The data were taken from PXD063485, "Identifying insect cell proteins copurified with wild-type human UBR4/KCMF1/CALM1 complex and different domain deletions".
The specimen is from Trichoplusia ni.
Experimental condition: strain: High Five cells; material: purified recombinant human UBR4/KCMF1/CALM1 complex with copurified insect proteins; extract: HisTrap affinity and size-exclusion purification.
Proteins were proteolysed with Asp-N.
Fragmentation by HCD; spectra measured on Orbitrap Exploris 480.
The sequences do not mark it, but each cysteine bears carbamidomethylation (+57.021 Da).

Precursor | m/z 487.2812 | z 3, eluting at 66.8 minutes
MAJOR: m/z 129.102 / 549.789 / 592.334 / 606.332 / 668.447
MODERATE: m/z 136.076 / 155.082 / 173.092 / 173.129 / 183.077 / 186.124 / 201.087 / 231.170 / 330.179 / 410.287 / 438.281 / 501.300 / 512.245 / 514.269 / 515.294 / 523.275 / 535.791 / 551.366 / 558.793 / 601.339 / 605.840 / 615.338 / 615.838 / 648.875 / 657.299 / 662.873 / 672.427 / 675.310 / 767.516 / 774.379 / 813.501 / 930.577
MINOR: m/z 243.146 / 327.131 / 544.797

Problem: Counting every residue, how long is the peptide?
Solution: 14 amino acid residues.

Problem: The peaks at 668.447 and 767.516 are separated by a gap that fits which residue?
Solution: The residue matching the gap of 99.069 is valine (V), residue mass 99.068.

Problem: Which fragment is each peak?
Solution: y2+ 231.170, y6+ 668.447, y7+ 767.516, y8+ 930.577, b2+ 201.087, b10++ 523.275, b11++ 558.793, b12++ 615.338, b2-H2O+ 183.077, b4-H2O+ 327.131, b6-H2O+ 512.245, b7-H2O+ 675.310, b8-H2O+ 774.379, b10-H2O++ 514.269, b11-H2O++ 549.789, b12-H2O++ 606.332, b13-H2O++ 662.873, a2+ 173.092, internal GK 186.124, internal GGK 243.146, internal SGGK 330.179, internal PRAI 438.281, internal PRAIL 551.366, imm(Y) 136.076, b12++ isotope 615.838

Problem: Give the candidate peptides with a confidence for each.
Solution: EASGGKYVPRAILV
Confidence: 99%
Could also be: none in contention